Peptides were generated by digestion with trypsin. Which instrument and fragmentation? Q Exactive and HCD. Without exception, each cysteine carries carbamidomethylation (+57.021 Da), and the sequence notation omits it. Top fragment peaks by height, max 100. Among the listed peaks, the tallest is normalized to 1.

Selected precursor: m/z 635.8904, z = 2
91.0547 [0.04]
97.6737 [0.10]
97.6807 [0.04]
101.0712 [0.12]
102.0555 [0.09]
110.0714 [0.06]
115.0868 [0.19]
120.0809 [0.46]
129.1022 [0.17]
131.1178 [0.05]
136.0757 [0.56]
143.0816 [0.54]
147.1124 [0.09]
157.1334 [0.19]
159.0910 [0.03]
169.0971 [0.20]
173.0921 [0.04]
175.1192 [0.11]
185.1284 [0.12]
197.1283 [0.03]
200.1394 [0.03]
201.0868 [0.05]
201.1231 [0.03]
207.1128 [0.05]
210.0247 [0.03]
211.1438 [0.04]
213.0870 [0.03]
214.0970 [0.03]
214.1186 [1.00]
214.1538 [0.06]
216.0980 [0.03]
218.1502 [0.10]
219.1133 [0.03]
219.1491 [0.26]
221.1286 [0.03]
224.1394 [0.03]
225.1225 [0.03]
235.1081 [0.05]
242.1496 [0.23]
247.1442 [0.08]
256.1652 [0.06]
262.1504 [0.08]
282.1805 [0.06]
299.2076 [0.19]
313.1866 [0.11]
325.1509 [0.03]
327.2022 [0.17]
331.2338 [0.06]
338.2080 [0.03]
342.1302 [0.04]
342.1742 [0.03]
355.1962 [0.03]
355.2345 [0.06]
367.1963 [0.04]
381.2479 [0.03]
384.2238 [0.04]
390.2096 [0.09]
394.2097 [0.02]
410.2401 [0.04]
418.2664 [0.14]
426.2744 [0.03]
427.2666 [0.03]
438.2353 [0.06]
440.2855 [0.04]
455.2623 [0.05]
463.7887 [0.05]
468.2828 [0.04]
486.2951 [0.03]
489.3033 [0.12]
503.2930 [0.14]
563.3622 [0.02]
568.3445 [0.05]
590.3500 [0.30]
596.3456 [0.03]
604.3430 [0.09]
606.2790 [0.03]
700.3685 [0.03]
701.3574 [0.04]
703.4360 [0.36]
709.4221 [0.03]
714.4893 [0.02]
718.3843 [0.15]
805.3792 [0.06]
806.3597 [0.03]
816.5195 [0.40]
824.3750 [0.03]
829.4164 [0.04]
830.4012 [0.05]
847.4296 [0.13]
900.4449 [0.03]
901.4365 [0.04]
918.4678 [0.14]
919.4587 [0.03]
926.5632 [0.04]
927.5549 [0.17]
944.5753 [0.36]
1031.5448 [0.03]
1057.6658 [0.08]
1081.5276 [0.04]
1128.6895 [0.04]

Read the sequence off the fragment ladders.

Precursor m/z = 635.8904, charge = 2+, neutral mass = 1269.766 Da.

Take water plus a proton (19.018) as the start and read the y series from the C-terminus:
y1 147.1124: +128.0946 = K
y2 218.1502: +71.0378 = A
y3 331.2338: +113.0836 = L/I
y4 418.2664: +87.0326 = S
y5 489.3033: +71.0369 = A
y6 590.3500: +101.0467 = T
y7 703.4360: +113.0860 = L/I
y8 816.5195: +113.0835 = L/I
y9 944.5753: +128.0558 = Q
y10 1057.6658: +113.0905 = L/I
y11 1128.6895: +71.0237 = A
Taking the last y ion from MH+ leaves 142.08 = tentatively A + A

b-ion series, N-terminus onward, starting at 1.007 (a proton):
b2 143.0816: +142.0743 = tentatively A + A
b3 214.1186: +71.0370 = A
b4 327.2022: +113.0836 = L/I
b5 455.2623: +128.0601 = Q
b6 568.3445: +113.0822 = L/I

So far the sequence reads {142.0743}ALQLLTASLAK, with masses in place of the unread parts. Read L as L or I.

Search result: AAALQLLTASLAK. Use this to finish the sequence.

AA weighs 142.074, for the gap of 142.0743.
Total: 1269.766 Da calculated, 1269.766 Da from the precursor.

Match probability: 99%
Fragment matches: 101.0712 -> Imm-Q, 115.0868 -> a_2, 129.1022 -> y_1-H2O, 143.0816 -> b_2, 147.1124 -> y_1, 157.1334 -> int. AL-CO, 173.0921 -> int. TA, 185.1284 -> int. AL, 200.1394 -> y_2-H2O, 201.1231 -> y_2-NH3, 214.1186 -> b_3, 214.1538 -> int. LQ-CO, 218.1502 -> y_2, 242.1496 -> int. LQ, 256.1652 -> int. AAL, 299.2076 -> a_4, 313.1866 -> int. ALQ, 327.2022 -> b_4, 331.2338 -> y_3, 355.2345 -> int. LQL, 384.2238 -> int. AALQ, 418.2664 -> y_4, 426.2744 -> int. ALQL, 427.2666 -> a_5, 438.2353 -> b_5-NH3, 455.2623 -> b_5, 463.7887 -> y_9-H2O 2+, 489.3033 -> y_5, 568.3445 -> b_6, 590.3500 -> y_6, 703.4360 -> y_7, 816.5195 -> y_8, 926.5632 -> y_9-H2O, 927.5549 -> y_9-NH3, 944.5753 -> y_9, 1057.6658 -> y_10, 1128.6895 -> y_11